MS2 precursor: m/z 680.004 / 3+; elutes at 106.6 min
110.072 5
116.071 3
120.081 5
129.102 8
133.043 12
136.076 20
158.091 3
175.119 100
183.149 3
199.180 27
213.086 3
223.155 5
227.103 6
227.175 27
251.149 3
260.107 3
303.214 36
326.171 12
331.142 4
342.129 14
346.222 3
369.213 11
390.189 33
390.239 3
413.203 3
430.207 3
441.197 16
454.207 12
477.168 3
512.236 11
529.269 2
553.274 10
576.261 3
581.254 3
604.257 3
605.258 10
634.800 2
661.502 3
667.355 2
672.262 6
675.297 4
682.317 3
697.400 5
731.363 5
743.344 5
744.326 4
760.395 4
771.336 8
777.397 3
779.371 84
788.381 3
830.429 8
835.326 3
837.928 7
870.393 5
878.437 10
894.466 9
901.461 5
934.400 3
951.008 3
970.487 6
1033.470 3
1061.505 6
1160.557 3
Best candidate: ILYPDEVAC(+57.02)VVPEVC(+47.98)KR
Estimated confidence: 35%
Neutral mass: 2036.990 Da
What each peak is:
175.119: y1
779.371: y6
303.214: y2
390.189: y6²⁺
227.175: b2
199.180: a2
136.076: imm(Y)
441.197: int(PDEV)
342.129: int(PDE)
454.207: y3
326.171: int(VPE)
133.043: imm(C(cam))
512.236: int(PDEVA)
553.274: y4
878.437: y7
605.258: int(PEVC(+47.98)K)
830.429: b7
227.103: int(PE)
1061.505: b9
672.262: int(PDEVAC(+57.02))
901.461: b8
731.363: b6
331.142: int(VAC(+57.02))
158.091: y1-NH3
682.317: y5
213.086: int(PD)
1160.557: b10
390.239: b3
260.107: int(C(+57.02)V)
477.168: int(PEVC(+47.98))

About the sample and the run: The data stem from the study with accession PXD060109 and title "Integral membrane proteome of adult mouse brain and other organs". The sample analysed here came from Mus musculus. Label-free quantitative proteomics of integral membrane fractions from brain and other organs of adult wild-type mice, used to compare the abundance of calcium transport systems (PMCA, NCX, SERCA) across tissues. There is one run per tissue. The sample: genotype: wild type; material: kidney; extract: integral membrane fraction (carbonate-extracted); time: adult. The protease here was trypsin.